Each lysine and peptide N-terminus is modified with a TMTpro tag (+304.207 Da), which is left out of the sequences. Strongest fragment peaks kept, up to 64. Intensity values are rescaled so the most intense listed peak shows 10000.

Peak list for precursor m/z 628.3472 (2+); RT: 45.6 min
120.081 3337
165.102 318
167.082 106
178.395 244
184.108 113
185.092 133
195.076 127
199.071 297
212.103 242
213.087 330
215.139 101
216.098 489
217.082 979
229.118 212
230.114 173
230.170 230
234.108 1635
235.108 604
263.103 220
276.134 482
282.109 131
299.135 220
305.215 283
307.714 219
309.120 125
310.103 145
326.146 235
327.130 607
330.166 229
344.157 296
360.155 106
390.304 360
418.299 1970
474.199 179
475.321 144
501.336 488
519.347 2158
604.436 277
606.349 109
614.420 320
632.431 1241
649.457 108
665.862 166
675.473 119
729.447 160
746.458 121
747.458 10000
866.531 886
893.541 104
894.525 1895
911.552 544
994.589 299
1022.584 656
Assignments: 234.11 -> y2 +TN | 418.30 -> b1 +L | 519.35 -> b2 +T | 632.43 -> b3 +L | 747.46 -> b4 +D | 894.53 -> b5 +F | 1022.58 -> b6 +Q | 216.10 -> y2-H2O | 217.08 -> y2-NH3 | 344.16 -> y3-H2O | 501.34 -> b2-H2O | 614.42 -> b3-H2O | 729.45 -> b4-H2O | 390.30 -> a1 | 604.44 -> a3 | 866.53 -> a5 | 994.59 -> a6 | 212.10 -> internal-QT-H2O | 215.14 -> internal-TL | 229.12 -> internal-LD | 230.11 -> internal-QT | 235.11 -> internal-DF-CO | 263.10 -> internal-DF | 276.13 -> internal-FQ | 330.17 -> internal-TLD | 120.08 -> imm(F) | 305.22 -> cleaved tag
Ranking:
1. LTLDFQTN (confidence 0.99)
Chemical formula: C50[13C]7H91N11[15N]2O18
Calculated mass: 1254.6781 Da
Precursor mass error: +1.4 ppm
Share of listed intensity explained: 85%
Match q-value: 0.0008
Precursor neutral mass: 1254.680 Da
Cleavage: one end was not made by the enzyme
Order not shown by the fragments: T7-N8

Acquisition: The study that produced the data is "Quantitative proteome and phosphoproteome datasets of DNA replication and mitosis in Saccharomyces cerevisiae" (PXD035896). Species sampled: Saccharomyces cerevisiae. Experimental condition: strain: W303; material: cells; genotype: wild type; medium: YEPD (yeast extract, peptone, glucose); method: TMT isobaric labelling. Digestion protease: trypsin. Note that fragmentation was by HCD.